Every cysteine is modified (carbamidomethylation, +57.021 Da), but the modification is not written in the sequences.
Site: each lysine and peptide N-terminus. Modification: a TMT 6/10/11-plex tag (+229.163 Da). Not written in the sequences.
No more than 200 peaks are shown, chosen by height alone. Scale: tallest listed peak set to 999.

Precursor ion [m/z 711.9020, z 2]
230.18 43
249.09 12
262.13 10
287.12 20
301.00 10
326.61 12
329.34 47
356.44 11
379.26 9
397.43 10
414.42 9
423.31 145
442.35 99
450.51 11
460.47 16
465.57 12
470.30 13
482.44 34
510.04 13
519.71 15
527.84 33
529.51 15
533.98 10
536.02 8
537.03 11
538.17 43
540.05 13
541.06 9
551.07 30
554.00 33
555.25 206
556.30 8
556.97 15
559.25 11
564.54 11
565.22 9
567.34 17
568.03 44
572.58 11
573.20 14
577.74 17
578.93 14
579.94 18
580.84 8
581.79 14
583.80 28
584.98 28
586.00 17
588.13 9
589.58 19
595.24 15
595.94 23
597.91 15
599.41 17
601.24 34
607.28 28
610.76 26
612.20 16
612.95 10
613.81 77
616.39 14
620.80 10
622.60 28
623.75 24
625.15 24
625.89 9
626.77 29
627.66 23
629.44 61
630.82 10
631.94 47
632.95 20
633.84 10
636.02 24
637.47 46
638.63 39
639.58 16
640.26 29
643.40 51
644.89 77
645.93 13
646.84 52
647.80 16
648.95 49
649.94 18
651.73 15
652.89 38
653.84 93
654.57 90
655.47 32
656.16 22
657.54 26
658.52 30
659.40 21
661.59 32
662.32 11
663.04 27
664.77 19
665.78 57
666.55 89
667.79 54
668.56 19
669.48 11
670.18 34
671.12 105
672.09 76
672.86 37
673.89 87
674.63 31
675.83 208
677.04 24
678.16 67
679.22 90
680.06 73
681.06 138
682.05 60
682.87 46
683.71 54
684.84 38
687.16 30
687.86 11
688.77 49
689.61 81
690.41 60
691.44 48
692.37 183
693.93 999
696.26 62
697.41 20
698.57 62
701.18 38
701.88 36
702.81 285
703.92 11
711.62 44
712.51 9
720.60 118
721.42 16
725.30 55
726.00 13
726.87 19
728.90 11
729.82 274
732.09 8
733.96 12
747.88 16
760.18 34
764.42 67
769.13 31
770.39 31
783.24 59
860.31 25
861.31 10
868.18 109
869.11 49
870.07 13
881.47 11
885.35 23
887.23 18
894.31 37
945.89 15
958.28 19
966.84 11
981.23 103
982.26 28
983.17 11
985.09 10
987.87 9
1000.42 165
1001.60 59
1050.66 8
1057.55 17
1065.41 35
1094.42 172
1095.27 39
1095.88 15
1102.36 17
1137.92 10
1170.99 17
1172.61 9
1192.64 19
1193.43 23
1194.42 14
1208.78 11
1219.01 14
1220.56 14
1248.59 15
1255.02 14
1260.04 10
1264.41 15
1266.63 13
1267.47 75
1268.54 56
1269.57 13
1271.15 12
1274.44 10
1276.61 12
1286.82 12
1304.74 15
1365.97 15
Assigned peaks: 423.31 = y3 | 538.17 = y4 | 769.13 = y6 | 868.18 = y7 | 981.23 = y8 | 1094.42 = y9 | 442.35 = b2 | 555.25 = b3 | 654.57 = b4 | 725.30 = b5 | 885.35 = b6 | 1000.42 = b7 | 681.06 = y5-17 | 702.81 = parent-18^2 | 556.30 = b3 iso1 | 655.47 = b4 iso1 | 682.05 = y5-17 iso1 | 869.11 = y7 iso1 | 982.26 = y8 iso1 | 1001.60 = b7 iso1 | 1095.27 = y9 iso1
Best candidate: VLIVACDTFR
Confidence: 99%
Runners-up: nothing close
Modifications: only the fixed ones
Precursor mass error: -0.6 ppm
Explained intensity: 23%
Protein: Signal recognition particle receptor subunit alpha homolog (SRP101, P32916)
Precursor neutral mass: 1421.789 Da
Order not fixed by the main ion series: T8-R10

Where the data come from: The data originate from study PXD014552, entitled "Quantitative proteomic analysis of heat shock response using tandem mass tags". The sample material stems from Saccharomyces cerevisiae. Sample details: run type: fraction series; method: TMT 2-plex, multinotch SPS-MS3, Orbitrap Fusion; fraction: fraction 5. Expect fragment mass errors of up to 0.5 m/z.